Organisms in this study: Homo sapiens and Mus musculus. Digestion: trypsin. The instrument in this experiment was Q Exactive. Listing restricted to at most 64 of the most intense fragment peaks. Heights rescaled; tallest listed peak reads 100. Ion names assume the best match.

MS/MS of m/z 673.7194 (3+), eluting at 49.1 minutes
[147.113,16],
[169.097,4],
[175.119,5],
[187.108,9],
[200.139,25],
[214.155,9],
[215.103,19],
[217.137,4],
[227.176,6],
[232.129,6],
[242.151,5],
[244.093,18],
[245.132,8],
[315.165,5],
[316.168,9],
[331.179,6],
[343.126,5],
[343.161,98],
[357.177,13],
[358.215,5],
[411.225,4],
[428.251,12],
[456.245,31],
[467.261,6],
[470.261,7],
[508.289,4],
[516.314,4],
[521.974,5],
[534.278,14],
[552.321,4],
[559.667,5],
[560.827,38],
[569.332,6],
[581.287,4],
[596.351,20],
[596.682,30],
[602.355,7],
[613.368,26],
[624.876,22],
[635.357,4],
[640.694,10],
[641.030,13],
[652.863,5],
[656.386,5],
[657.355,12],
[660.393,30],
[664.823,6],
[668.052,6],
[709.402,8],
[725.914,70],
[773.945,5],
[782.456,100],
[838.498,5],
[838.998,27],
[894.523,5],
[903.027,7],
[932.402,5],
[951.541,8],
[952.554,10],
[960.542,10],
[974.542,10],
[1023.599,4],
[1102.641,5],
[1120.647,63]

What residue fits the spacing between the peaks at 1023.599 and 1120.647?
The step is 97.048; proline (P) has residue mass 97.053 and matches it.

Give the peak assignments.
y16++ (782.456); b3 (343.161); y15++ (725.914); y12 (1120.647); y12++ (560.827); b4 (456.245); y14++ (660.393); y17++ (838.998); y6 (613.368); int(AK) (200.139); y13++ (624.876); b2 (215.103); int(DQ) (244.093); y1 (147.113); int(DQI) (357.177); y19+++ iso1 (641.030); a4 (428.251); y19++ (960.542); y10 (952.554); y19+++ (640.694); int(QI-CO) (214.155); int(IMA) (316.168); a2 (187.108); y19-H2O++ (951.541); int(IM) (245.132); int(DQII) (470.261); y18+++ (602.355); y18++ (903.027); int(MAK) (331.179); b5 (569.332); int(PPSGK) (467.261); int(II) (227.176); y16-NH3++ (773.945); a3 (315.165); y12-H2O (1102.641); int(QI) (242.151); y17+++ (559.667); int(IIM) (358.215); int(PAGGPK) (508.289); int(PA) (169.097); y5 (516.314); y11 (1023.599); int(IM-CO) (217.137)

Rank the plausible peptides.
VDQIIMAKPAGGPKPPSGKK
Match confidence: 0.99